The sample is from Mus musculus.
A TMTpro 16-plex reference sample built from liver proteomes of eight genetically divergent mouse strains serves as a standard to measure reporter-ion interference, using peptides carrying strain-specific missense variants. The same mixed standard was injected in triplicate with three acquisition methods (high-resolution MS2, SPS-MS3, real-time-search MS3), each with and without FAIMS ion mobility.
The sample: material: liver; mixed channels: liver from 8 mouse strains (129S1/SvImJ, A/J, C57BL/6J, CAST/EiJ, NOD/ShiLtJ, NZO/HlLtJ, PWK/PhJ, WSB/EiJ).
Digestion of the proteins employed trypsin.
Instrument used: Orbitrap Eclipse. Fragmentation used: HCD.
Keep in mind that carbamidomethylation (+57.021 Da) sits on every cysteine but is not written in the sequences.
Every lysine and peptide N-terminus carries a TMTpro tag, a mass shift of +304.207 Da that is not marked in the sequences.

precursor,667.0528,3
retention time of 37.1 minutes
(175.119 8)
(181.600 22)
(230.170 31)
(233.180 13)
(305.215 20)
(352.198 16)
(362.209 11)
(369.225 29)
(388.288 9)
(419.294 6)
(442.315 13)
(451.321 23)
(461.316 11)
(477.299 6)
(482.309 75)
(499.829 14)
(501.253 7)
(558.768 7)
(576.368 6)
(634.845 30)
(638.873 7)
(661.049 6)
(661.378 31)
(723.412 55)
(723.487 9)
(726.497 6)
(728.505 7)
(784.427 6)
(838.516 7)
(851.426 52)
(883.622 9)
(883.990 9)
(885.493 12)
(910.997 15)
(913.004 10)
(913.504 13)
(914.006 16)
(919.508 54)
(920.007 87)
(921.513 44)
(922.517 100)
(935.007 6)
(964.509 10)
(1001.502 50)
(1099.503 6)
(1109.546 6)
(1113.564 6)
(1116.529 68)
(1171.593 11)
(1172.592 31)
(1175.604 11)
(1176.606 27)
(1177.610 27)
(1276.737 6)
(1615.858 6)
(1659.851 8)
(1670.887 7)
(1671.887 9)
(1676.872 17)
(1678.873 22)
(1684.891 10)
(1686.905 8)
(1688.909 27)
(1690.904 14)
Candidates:
1) RFDYDDKK: 0.98
Modifications: only the fixed ones; Matched intensity: 26%; Bond coverage: 5 of 7; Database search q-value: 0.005; Source protein: Cytochrome P450 2E1 (Cyp2e1, Q05421); Protein positions: 188-195; Organism: Mus musculus
Labelled peaks: y1 at 451.321; y2 at 883.622; y2²⁺ at 442.315; y3²⁺ at 499.829; y5 at 1276.737; y5²⁺ at 638.873; b1 at 461.316; b3 at 723.412; b3²⁺ at 362.209; b5 at 1001.502; b5²⁺ at 501.253; b6 at 1116.529; b6²⁺ at 558.768; b6-NH3 at 1099.503; parent-H2O³⁺ at 661.049; parent-NH3³⁺ at 661.378; intact tag at 305.215